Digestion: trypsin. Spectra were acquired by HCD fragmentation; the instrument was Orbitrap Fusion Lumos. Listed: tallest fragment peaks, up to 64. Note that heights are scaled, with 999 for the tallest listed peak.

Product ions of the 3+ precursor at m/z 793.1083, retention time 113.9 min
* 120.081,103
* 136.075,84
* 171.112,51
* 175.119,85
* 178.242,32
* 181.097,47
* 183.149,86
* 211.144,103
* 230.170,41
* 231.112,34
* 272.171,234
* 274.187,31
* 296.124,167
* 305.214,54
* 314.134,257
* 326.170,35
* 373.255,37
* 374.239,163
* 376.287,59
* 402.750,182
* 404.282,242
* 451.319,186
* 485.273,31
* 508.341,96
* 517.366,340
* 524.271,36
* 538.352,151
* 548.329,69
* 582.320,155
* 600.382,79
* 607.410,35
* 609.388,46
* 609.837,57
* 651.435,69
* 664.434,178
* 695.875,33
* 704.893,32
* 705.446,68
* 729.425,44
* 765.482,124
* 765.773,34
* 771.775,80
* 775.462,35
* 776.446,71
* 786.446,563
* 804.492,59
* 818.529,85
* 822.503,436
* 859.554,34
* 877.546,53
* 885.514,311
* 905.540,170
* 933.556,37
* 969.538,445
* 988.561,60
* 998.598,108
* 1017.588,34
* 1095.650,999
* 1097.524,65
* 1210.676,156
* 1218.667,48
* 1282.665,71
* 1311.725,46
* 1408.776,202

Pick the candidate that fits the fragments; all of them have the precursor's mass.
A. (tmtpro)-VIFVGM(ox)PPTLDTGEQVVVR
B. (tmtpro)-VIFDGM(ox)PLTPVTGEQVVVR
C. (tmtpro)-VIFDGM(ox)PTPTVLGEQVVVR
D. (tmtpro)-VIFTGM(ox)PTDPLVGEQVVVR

The answer is D. Tally of matched b and y ions: 9 for A, 9 for B, 10 for C and 21 for D.

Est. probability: 0.99
Explained peaks: 175.119: y1 | 274.187: y2 | 373.255: y3 | 600.382: y5 | 729.425: y6 | 786.446: y7 | 885.514: y8 | 998.598: y9 | 1095.650: y10 | 548.329: y10^2 | 1210.676: y11 | 1311.725: y12 | 1408.776: y13 | 704.893: y13^2 | 404.282: b1 | 517.366: b2 | 664.434: b3 | 765.482: b4 | 822.503: b5 | 969.538: b6 | 1282.665: b9 | 804.492: b5-H2O | 905.540: b6-CH4SO | 1218.667: b9-CH4SO | 376.287: a1 | 771.775: p-CH4SO^3 | 183.149: int(PL-CO) | 211.144: int(PL) | 296.124: int(PTD-H2O) | 314.134: int(PTD) | 326.170: int(DPL) | 524.271: int(PTDPL) | 120.081: imm(F) | 305.214: intact tag